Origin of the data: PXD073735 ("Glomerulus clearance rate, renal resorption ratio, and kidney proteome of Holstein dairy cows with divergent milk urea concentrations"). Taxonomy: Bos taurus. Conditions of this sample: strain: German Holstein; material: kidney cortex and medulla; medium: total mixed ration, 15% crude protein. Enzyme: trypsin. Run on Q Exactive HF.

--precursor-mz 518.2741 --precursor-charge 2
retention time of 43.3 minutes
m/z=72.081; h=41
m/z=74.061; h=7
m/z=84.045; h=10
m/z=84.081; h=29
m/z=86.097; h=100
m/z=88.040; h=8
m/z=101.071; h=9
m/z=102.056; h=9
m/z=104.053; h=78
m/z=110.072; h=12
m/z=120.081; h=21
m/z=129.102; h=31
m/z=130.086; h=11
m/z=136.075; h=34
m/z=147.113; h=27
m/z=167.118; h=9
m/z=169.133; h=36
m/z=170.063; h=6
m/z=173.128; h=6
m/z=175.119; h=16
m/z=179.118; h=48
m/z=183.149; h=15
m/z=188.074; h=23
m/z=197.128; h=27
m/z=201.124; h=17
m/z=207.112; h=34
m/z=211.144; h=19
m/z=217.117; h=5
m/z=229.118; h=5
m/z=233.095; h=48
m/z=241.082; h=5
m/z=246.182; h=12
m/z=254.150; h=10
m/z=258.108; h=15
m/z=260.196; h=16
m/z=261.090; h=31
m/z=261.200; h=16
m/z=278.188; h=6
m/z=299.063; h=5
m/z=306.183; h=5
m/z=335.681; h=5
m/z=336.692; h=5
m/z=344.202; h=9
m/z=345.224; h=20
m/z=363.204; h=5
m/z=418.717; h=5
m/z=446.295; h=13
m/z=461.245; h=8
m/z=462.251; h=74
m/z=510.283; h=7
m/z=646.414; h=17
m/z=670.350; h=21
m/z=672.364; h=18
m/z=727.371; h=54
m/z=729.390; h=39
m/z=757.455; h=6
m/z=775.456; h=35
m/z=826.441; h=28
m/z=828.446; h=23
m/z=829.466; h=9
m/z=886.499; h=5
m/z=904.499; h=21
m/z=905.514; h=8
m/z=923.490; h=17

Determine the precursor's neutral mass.
1034.534 Da, where the mass equals 2 times (m/z − 1.00728).

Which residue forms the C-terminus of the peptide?
K, that is, lysine.

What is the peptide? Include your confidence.
MEESLSIVK [99%]

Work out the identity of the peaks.
72.08 imm V; 84.05 imm E-H2O; 84.08 imm K-NH3; 86.10 imm L/I; 102.06 imm E; 104.05 imm M; 129.10 y1-H2O; 130.09 y1-NH3; 147.11 y1; 233.10 a2; 246.18 y2; 261.09 b2; 446.30 y4; 646.41 y6; 775.46 y7; 904.50 y8

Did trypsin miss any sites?
No missed sites.